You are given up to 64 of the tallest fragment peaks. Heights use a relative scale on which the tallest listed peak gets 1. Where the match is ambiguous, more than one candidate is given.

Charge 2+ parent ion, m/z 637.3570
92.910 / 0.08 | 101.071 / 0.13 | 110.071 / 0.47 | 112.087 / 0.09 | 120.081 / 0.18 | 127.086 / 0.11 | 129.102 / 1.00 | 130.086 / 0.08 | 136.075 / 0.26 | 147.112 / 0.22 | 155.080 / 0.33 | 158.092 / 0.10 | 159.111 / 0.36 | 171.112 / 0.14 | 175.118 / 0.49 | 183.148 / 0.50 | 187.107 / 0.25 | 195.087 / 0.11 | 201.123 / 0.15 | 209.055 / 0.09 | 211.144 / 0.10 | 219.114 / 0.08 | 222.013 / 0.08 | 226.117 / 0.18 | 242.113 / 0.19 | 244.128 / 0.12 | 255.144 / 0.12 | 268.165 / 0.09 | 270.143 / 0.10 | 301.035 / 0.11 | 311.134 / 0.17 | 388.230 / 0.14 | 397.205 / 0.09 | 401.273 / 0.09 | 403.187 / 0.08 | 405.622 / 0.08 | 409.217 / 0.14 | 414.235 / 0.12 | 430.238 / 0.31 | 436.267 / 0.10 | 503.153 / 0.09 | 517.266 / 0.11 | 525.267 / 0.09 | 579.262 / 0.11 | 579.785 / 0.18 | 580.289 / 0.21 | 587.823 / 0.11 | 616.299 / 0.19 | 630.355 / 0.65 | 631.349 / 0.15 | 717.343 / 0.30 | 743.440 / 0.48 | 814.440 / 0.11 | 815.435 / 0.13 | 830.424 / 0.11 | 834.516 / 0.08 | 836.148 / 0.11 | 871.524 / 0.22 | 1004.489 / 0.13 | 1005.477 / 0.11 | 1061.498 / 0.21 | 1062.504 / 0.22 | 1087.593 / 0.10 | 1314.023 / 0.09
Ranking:
#1 VSTDKILENVR 99%
Molecular formula: C54H96N16O19 | Precursor mass error: -3.4 ppm | Explained intensity: 28% | Bond coverage: 8 of 10 | Species: Nitrospira moscoviensis
Explained peaks: 175.118 -> y1, 388.230 -> y3, 517.266 -> y4, 630.355 -> y5, 743.440 -> y6, 871.524 -> y7, 436.267 -> y7²⁺, 587.823 -> y10²⁺, 187.107 -> b2, 403.187 -> b4, 158.092 -> y1-NH3, 270.143 -> b3-H2O, 159.111 -> a2, 112.087 -> Imm-R-NH3

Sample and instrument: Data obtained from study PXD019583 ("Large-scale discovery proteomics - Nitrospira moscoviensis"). The specimen is from Nitrospira moscoviensis. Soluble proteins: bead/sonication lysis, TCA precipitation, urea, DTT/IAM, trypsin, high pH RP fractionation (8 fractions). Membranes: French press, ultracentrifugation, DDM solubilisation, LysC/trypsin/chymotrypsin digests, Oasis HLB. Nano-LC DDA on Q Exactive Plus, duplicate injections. Sample conditions: run type: fraction series; strain: M-1; genome: NZ_CP011801.1; material: cells; medium: NOB mineral salts medium with nitrite; setting: membrane bioreactor, steady state; extract: soluble protein fraction, high pH reversed-phase fractionated; fraction: high pH fraction 3. The protease used was trypsin.